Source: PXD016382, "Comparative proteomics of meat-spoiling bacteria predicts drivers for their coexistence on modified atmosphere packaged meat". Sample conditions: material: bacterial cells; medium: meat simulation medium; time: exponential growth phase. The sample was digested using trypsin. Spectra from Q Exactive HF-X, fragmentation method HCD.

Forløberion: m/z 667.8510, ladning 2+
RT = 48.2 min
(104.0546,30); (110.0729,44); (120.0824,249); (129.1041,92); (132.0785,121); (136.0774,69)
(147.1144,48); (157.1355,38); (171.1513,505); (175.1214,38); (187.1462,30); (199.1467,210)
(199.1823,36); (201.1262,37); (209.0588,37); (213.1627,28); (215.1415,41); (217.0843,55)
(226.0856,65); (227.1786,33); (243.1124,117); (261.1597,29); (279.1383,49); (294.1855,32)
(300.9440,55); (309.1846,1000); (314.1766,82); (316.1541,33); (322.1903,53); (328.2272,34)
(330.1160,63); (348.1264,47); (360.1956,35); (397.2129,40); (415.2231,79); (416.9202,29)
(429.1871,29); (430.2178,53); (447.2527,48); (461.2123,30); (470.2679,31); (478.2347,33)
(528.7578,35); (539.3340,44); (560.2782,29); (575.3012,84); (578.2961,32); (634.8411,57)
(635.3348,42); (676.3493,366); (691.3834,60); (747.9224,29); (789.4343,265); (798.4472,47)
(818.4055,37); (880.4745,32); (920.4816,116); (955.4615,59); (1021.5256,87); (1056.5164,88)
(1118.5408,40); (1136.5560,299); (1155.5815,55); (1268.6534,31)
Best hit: VVDTMITQH(+15.99)FK
Estimated probability: 99%
Chemical formula: C59H95N15O18S
Monoisotopic mass: 1333.6700 Da
Intensity explained: 53%
Backbone bonds with an ion: 8 of 10
Fragment assignments: 147.1144 (y1), 294.1855 (y2), 575.3012 (y4), 676.3493 (y5), 789.4343 (y6), 920.4816 (y7), 1021.5256 (y8), 1136.5560 (y9), 199.1467 (b2), 314.1766 (b3), 415.2231 (b4), 129.1041 (y1-H2O), 430.2178 (y3-NH3), 1118.5408 (y9-H2O), 397.2129 (b4-H2O), 171.1513 (a2), 187.1462 (internal IT-CO), 215.1415 (internal IT), 217.0843 (internal DT), 316.1541 (internal VDT), 330.1160 (internal DTM-H2O), 348.1264 (internal DTM), 461.2123 (internal DTMI), 104.0546 (imm(M)), 110.0729 (imm(H)), 120.0824 (imm(F))
Probable co-eluting peptide: NQYTIIIVTHNMQQAAR/3 at m/z 667.69, with 175.1214 (y1), 243.1124 (b2), 818.4055 (y7), 955.4615 (y8), 1056.5164 (y9), 1155.5815 (y10)